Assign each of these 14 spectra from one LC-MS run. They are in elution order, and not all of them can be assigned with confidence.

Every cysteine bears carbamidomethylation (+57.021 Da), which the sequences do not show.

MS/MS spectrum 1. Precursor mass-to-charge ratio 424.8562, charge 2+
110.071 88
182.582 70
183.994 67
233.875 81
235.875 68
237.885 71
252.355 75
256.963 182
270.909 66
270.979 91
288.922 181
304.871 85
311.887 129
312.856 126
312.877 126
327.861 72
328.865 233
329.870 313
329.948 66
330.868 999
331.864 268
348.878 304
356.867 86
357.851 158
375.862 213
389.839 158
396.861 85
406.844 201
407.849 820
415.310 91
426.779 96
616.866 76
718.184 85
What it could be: none found

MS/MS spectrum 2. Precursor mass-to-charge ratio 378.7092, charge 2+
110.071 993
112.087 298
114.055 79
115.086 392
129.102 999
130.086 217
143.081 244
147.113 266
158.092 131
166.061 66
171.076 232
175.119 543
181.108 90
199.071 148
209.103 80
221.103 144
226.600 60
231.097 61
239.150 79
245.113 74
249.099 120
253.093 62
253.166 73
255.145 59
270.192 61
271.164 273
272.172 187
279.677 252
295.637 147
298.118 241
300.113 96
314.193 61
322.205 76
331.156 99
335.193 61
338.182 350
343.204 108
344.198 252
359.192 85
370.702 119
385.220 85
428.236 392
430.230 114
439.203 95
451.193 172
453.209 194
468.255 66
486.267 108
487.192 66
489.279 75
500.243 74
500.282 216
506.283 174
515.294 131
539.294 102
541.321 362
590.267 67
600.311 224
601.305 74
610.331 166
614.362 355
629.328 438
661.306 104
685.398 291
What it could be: none found

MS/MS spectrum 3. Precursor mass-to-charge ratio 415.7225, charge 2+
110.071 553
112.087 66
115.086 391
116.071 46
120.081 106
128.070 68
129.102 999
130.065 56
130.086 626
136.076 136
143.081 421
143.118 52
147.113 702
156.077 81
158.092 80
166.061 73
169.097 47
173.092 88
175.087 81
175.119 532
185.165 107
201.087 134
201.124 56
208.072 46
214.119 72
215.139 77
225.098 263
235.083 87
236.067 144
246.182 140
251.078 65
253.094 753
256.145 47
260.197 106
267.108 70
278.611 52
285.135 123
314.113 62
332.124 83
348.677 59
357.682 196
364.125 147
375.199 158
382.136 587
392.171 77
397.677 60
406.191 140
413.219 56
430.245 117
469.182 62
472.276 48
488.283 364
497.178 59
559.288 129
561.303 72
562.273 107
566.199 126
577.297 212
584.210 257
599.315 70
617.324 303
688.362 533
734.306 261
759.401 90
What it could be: {"AAAELAER": 0.95}
Modifications: none
Theoretical neutral mass: 829.4294 Da
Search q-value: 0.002
Peak identities:
688.362 y6
175.119 y1
143.081 b2
115.086 a2
488.283 y4
617.324 y5
375.199 y3
759.401 y7
158.092 y1-NH3
214.119 b3
599.315 y5-H2O
112.087 imm R-NH3

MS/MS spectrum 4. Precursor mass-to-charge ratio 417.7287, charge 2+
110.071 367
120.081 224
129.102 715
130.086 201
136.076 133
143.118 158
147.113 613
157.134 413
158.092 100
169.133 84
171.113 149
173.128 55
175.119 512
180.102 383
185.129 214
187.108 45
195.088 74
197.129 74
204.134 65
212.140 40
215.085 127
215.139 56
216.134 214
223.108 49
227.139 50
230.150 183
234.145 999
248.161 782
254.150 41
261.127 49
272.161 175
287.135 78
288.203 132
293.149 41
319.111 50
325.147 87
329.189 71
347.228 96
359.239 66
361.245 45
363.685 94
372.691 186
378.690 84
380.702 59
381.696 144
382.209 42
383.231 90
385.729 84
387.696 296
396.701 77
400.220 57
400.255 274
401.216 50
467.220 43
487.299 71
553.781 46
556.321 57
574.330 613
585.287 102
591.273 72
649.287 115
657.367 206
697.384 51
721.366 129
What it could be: {"LM[Oxidation]SQALR": 0.95}
Modifications: oxidation on M2
Theoretical neutral mass: 833.4429 Da
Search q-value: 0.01
Taxon: Dehalobacter restrictus
Peak identities:
574.330 y5
175.119 y1
657.367 y6-CH4SO
288.203 y2
721.366 y6
158.092 y1-NH3
385.729 p-CH4SO²⁺
197.129 b2-CH4SO
487.299 y4
359.239 y3
556.321 y5-H2O
261.127 b2

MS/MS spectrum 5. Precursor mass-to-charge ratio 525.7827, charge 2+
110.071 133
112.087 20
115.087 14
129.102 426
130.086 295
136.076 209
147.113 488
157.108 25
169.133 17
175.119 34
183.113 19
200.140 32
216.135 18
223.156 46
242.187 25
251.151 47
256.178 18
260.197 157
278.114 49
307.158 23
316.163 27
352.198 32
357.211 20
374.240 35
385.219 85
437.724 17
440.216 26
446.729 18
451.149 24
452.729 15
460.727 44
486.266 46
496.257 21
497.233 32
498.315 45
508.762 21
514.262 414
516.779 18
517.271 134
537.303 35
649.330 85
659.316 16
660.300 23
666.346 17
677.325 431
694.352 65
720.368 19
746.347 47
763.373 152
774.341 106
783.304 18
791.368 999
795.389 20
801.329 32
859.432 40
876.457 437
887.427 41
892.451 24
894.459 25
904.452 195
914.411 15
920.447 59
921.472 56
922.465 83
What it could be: {"RLEDYNIK": 0.85}
Modifications: none
Theoretical neutral mass: 1049.5506 Da
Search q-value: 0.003
Peak identities:
791.368 b6
147.113 y1
876.457 a7
677.325 b5
129.102 y1-H2O
514.262 b4
130.086 y1-NH3
136.076 imm Y
904.452 b7
260.197 y2
763.373 a6
517.271 p-NH3²⁺
774.341 b6-NH3
649.330 a5
278.114 int YN
486.266 a4
887.427 b7-NH3
537.303 y4
374.240 y3
497.233 b4-NH3
894.459 y7
242.187 y2-H2O
660.300 b5-NH3
496.257 b4-H2O
112.087 imm R-NH3
357.211 y3-NH3
516.779 p-H2O²⁺
659.316 b5-H2O
452.729 b7²⁺

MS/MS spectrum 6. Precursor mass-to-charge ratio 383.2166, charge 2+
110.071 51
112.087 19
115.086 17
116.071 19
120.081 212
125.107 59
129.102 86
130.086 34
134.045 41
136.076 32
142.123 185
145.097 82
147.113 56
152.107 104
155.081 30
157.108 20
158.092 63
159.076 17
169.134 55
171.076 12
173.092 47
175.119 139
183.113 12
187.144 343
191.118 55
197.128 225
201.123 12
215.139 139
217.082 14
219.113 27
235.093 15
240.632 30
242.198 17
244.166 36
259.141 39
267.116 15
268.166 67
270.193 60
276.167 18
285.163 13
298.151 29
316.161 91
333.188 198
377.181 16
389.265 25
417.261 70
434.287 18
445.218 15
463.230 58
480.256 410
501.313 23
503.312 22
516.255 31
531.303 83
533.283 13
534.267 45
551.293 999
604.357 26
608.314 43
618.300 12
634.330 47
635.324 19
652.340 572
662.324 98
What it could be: {"LTAFGTR": 0.95}
Modifications: none
Theoretical neutral mass: 764.4181 Da
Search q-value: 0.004
Peak identities:
551.293 y5
652.340 y6
480.256 y4
187.144 a2
197.128 b2-H2O
120.081 imm F
333.188 y3
215.139 b2
175.119 y1
316.161 y3-NH3
145.097 int TA-CO
268.166 b3-H2O
158.092 y1-NH3
463.230 y4-NH3
191.118 int AF-CO
173.092 int TA
634.330 y6-H2O
534.267 y5-NH3
259.141 y2-NH3
240.632 y4²⁺
155.081 int TA-H2O
219.113 int AF
157.108 y1-H2O
112.087 imm R-NH3
276.167 y2
159.076 int GT
377.181 int TAFG
533.283 y5-H2O

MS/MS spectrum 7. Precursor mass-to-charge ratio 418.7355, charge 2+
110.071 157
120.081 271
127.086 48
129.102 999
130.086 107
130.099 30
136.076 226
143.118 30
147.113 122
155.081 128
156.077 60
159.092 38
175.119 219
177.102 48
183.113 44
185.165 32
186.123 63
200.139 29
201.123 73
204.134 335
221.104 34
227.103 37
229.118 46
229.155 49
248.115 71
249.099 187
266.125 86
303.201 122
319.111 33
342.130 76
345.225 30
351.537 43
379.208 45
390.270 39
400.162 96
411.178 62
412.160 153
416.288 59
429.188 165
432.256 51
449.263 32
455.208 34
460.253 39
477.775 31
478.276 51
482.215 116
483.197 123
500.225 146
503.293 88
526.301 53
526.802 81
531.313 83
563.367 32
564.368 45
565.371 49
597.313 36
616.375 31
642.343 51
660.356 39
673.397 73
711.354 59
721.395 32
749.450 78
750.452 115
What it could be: {"YGLAVTGR": 0.90}
Modifications: none
Theoretical neutral mass: 835.4552 Da
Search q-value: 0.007
Peak identities:
136.076 imm Y
175.119 y1
503.293 y5
673.397 y7
432.256 y4
616.375 y6

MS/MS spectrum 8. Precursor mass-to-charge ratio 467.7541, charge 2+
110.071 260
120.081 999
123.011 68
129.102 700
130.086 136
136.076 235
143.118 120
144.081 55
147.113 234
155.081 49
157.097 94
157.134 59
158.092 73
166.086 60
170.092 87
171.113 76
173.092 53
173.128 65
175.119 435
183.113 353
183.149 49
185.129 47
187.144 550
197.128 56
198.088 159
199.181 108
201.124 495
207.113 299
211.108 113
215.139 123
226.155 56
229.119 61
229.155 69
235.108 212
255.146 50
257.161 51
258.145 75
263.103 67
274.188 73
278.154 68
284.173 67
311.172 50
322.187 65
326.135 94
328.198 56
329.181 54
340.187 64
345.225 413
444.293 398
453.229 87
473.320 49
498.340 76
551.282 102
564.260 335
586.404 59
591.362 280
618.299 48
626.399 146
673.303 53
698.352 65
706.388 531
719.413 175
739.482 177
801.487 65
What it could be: {"EVDFVAVR": 0.98}
Modifications: none
Theoretical neutral mass: 933.4920 Da
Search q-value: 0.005
Peak identities:
120.081 imm F
706.388 y6
201.124 a2
175.119 y1
345.225 y3
444.293 y4
591.362 y5
211.108 b2-H2O
326.135 b3-H2O
158.092 y1-NH3
274.188 y2
229.119 b2
328.198 y3-NH3
257.161 y2-NH3

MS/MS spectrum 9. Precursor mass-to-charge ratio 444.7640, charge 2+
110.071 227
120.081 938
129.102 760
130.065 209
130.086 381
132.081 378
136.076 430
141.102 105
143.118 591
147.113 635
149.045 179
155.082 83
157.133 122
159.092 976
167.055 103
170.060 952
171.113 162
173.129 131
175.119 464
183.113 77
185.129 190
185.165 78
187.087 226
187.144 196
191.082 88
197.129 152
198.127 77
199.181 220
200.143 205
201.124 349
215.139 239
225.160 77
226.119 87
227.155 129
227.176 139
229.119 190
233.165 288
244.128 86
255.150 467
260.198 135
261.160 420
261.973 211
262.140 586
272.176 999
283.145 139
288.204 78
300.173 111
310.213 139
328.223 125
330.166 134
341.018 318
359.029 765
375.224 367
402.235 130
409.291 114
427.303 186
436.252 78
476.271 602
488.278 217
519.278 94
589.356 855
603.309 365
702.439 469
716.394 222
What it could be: {"WIITLDK": 0.98}
Modifications: none
Theoretical neutral mass: 887.5117 Da
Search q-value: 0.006
Peak identities:
272.176 a2
159.092 imm W
589.356 y5
129.102 y1-H2O
147.113 y1
476.271 y4
262.140 y2
702.439 y6
130.086 y1-NH3
375.224 y3
310.213 int IIT-H2O
330.166 int TLD
328.223 int IIT
300.173 b2
244.128 y2-H2O
436.252 p-NH3²⁺

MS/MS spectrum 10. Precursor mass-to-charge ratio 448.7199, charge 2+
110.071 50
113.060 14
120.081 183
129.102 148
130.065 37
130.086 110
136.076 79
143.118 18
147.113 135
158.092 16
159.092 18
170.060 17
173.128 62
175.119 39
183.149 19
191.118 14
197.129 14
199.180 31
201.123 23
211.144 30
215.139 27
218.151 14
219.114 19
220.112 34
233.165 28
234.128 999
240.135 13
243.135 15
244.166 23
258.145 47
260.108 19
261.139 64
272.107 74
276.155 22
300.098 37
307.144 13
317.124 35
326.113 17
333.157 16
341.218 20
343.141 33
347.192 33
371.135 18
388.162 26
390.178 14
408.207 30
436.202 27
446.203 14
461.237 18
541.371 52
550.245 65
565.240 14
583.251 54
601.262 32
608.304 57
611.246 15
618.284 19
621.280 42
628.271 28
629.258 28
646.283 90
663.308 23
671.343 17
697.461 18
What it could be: no confident match

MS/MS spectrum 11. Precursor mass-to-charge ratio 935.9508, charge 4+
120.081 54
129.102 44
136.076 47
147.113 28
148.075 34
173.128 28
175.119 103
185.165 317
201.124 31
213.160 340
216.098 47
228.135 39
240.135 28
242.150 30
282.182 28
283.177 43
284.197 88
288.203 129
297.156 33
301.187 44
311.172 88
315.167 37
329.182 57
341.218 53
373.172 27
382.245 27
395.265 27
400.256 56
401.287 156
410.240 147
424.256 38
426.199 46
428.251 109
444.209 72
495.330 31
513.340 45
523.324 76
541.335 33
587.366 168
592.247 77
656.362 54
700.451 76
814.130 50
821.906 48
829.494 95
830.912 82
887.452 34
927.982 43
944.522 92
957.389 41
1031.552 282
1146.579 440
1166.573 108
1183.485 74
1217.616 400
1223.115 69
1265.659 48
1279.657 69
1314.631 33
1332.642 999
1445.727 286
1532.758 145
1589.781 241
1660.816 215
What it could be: {"VQEIFREEGSDAWFLRPAAELLPEGFTCACGGK": 0.60}
Peak identities:
1660.816 b29²⁺
1166.573 b20²⁺
592.247 y11²⁺
1183.485 y11
1279.657 b22²⁺
1223.115 b21²⁺
329.182 a3
120.081 imm F
129.102 y1-H2O
957.389 y9
228.135 b2
147.113 y1

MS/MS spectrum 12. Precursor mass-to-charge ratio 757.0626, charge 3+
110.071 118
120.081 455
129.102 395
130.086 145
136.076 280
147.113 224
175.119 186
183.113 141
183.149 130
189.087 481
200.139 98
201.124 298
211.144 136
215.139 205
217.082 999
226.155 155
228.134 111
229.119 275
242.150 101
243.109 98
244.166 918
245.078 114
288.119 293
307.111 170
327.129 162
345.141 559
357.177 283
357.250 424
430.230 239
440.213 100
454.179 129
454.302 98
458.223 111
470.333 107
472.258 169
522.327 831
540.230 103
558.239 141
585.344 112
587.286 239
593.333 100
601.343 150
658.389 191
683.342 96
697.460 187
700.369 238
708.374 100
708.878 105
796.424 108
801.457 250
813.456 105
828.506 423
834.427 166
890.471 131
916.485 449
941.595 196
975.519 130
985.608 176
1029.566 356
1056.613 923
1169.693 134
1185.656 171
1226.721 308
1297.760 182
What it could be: {"EIDEAIEVGGQVLDSLNQALR": 0.90}
Modifications: none
Theoretical neutral mass: 2268.1598 Da
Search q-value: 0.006
Peak identities:
916.485 y8
1029.566 y9
801.457 y7
215.139 a2
175.119 y1
601.343 y5
558.239 b5
540.230 b5-H2O

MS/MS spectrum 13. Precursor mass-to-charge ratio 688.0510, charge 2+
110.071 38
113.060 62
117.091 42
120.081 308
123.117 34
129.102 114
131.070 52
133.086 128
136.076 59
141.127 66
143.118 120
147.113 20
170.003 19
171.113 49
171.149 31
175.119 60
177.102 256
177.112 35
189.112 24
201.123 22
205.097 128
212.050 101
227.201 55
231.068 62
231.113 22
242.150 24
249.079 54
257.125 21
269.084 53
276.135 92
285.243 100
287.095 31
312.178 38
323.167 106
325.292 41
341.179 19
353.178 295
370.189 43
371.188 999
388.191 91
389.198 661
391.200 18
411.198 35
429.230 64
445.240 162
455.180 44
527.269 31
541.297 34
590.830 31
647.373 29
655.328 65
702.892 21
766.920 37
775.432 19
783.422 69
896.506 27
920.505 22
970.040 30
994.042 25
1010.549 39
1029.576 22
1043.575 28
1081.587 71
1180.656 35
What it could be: unassigned

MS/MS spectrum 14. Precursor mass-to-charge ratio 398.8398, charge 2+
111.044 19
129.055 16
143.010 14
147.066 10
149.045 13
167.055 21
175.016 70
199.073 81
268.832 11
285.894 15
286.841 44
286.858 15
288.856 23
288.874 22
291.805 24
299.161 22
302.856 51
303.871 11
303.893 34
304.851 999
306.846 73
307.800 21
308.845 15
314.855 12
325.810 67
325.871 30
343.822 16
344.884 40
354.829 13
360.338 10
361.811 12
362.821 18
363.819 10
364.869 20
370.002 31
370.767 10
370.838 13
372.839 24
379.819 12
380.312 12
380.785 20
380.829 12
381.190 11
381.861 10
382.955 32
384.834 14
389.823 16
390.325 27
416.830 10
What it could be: unknown

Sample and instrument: Proteins were proteolysed with trypsin. MS/MS on Orbitrap Exploris 480, fragmentation by HCD.